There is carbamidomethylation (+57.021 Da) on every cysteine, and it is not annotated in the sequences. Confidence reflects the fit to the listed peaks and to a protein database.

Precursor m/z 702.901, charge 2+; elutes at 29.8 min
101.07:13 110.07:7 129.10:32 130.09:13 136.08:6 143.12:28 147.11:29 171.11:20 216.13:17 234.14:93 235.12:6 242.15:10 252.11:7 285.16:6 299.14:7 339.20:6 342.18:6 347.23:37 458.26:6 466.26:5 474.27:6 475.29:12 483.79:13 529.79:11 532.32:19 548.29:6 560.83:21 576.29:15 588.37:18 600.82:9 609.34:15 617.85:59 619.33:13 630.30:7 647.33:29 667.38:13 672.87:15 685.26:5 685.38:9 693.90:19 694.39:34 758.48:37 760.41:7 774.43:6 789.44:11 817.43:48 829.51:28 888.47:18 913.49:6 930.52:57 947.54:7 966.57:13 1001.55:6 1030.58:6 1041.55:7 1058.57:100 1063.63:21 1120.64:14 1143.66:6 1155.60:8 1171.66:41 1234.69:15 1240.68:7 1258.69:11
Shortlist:
* AVNGPHAGILQISK: 99%
Modifications: none; Matched intensity: 89%; Cleavages seen: 12 of 13; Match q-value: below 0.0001
Annotated peaks:
1058.57  b11
234.14  y2
617.85  y12^2
930.52  b10
817.43  b9
1171.66  b12
347.23  y3
758.48  y7
694.39  prec-NH3^2
129.10  y1-H2O
647.33  b7
147.11  y1
143.12  a2
829.51  y8
560.83  y11^2
1063.63  y10
171.11  b2
532.32  y10^2
693.90  prec-H2O^2
588.37  y5
216.13  y2-H2O
576.29  b6
609.34  y12-NH3^2
1234.69  y12
1120.64  y11
101.07  imm. Q
966.57  y9
483.79  y9^2
667.38  y13^2
130.09  y1-NH3
619.33  a7
475.29  y4
529.79  b11^2
789.44  a9
1258.69  b13
242.15  internal-LQ
110.07  imm. H
1041.55  b11-NH3
1240.68  b13-H2O
630.30  b7-NH3
1030.58  a11
342.18  b4
458.26  y4-NH3
548.29  a6
235.12  internal-PH
1143.66  a12
913.49  b10-NH3
285.16  b3

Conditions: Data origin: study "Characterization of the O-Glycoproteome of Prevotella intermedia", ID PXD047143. Organism of origin: Prevotella intermedia ATCC 25611 = DSM 20706. The sample: strain: ATCC 25611. Cleaved with trypsin. Spectra were acquired on Orbitrap Fusion Lumos.